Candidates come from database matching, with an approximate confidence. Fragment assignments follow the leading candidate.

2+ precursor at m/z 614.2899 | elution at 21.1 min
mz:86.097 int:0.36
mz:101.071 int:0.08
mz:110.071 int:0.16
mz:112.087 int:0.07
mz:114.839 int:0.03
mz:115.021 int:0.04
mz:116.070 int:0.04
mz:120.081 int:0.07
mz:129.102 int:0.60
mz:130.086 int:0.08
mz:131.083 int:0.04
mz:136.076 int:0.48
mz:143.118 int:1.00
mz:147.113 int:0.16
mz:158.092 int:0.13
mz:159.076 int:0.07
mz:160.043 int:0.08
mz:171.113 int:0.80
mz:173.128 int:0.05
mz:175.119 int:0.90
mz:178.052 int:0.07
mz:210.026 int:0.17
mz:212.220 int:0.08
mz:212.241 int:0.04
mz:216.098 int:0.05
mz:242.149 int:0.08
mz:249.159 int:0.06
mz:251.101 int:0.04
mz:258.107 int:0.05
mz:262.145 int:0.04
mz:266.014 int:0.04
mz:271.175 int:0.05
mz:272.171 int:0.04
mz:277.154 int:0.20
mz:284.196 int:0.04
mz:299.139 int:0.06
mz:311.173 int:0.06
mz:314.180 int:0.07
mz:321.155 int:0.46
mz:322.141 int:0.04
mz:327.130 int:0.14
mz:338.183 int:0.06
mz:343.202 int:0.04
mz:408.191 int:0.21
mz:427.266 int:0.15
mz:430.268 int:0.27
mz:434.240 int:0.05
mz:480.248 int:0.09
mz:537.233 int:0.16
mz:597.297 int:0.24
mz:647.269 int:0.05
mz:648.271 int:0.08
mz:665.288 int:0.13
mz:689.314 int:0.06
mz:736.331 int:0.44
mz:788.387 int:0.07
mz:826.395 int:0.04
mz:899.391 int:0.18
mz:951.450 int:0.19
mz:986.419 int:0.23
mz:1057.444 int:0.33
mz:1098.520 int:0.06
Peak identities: 101.071 immonium Q | 129.102 y1-H2O | 130.086 y1-NH3 | 131.083 AS-CO internal | 136.076 immonium Y | 143.118 a2 | 147.113 y1 | 159.076 AS internal | 171.113 b2 | 242.149 b3 | 251.101 SY internal | 258.107 QE internal | 311.173 b4-H2O | 322.141 ASY internal | 408.191 y3 | 537.233 y4 | 648.271 y5-NH3 | 665.288 y5 | 736.331 y6 | 899.391 y7 | 986.419 y8 | 1057.444 y9
Proposed sequence: AVASYAQEC[Carbamidomethyl]TK
Est. probability: 0.99
Not ruled out: n/a
Precursor mass error: +4.2 ppm
Explained intensity: 52%
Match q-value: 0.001
Observed mass: 1226.565 Da
Cleavage: one end was not made by the enzyme

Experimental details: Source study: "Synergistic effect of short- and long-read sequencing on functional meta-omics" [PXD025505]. The sample: organism: human gut metagenome; material: feces; clinical group: healthy; extract: protein fraction from sequential DNA/RNA/protein extraction, in-gel tryptic digest. Peptides were generated by digestion with trypsin. Instrument for these spectra: Q Exactive HF.